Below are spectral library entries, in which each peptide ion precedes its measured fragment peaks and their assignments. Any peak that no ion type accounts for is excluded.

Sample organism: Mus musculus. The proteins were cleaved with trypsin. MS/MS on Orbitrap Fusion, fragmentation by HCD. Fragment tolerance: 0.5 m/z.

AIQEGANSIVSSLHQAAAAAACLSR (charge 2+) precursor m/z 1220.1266
175.09  61% = y1
185.13  42% = b2
244.22  42% = y2-H2O
245.09  71% = y2-NH3
549.33  48% = y5
603.29  38% = y6-NH3
620.36  64% = y6
762.45  46% = y8
771.35  53% = b8
833.41  73% = y9
856.52  59% = a9
904.55  75% = y10
966.49  55% = b10-NH3
983.56  44% = b10
1064.07  100% = y22^2
1369.80  69% = y14
1456.83  49% = y15
Estimated probability: 99%

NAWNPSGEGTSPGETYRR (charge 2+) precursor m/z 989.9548
159.10  9% = immonium W
175.09  12% = y1
186.11  8% = b2
331.15  6% = y2
372.17  9% = b3
595.34  5% = y4
747.47  18% = y14^2
897.46  22% = y16^2
981.31  100% = parent-H2O^2
1014.25  6% = b10
1101.41  6% = b11
1102.33  5% = b11 isotope
1123.53  10% = y10
Estimated probability: 99%

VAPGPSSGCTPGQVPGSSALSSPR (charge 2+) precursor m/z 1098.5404
175.11  2% = y1
272.16  2% = y2
359.16  1% = y3
446.26  2% = y4
835.32  2% = y18-H2O^2
857.38  2% = b10
936.78  9% = y20^2
958.52  24% = y10
959.50  12% = y10 isotope
1004.79  8% = y22-H2O^2
1013.80  100% = y22^2
1238.57  3% = b14
1239.55  1% = b14 isotope
1339.73  10% = y14
1340.74  10% = y14 isotope
Estimated probability: 99%